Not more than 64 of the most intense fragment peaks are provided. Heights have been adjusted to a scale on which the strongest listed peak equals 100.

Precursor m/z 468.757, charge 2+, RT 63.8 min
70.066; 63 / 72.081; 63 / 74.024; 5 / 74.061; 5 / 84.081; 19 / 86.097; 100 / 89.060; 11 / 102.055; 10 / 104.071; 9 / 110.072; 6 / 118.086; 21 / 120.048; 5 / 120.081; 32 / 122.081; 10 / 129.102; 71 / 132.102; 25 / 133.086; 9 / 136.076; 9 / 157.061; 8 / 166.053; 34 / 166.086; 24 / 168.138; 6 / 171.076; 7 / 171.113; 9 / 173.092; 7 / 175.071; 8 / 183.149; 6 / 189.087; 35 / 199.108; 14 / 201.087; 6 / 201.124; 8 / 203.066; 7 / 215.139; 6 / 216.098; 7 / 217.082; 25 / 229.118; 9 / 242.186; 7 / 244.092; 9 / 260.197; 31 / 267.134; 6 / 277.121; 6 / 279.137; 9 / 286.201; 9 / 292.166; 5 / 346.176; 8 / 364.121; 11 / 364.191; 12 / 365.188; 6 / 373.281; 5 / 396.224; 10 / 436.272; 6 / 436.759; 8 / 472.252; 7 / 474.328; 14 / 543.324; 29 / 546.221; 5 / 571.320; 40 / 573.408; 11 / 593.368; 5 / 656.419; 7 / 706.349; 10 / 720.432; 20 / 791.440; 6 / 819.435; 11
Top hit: SEM(ox)VTIKL, confident, 99%
Monoisotopic mass: 935.4998 Da
Matched intensity: 38%
Bonds covered: 6 of 7
Protein match: NFX1-type zinc finger-containing protein 1 (ZNFX1, Q9P2E3)
Taxon: Homo sapiens
Precursor neutral mass: 935.499 Da
Order not shown by the fragments: S1-E2
Fragment ions: imm(V) at 72.081, imm(T) at 74.061, imm(K-17) at 84.081, imm(L/I) at 86.097, imm(E) at 102.055, y(1) at 132.102, a(2) at 189.087, b(2) at 217.082, y(2)-18 at 242.186, y(2) at 260.197, b(3) at 364.121, y(3) at 373.281, precursor-64^2+ at 436.759, y(4) at 474.328, b(5)-18 at 546.221, y(6) at 720.432

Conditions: The sample is from Homo sapiens. Recorded for this sample: strain: HMy2.C1R transfected with HLA-B*40:02; material: B lymphoblastoid cells; extract: HLA class I-bound peptides (W6/32 immunoaffinity, acid elution). Data were acquired on peptides that had not been treated with a protease. The mass spectrometer used was Q Exactive, with HCD as the fragmentation method.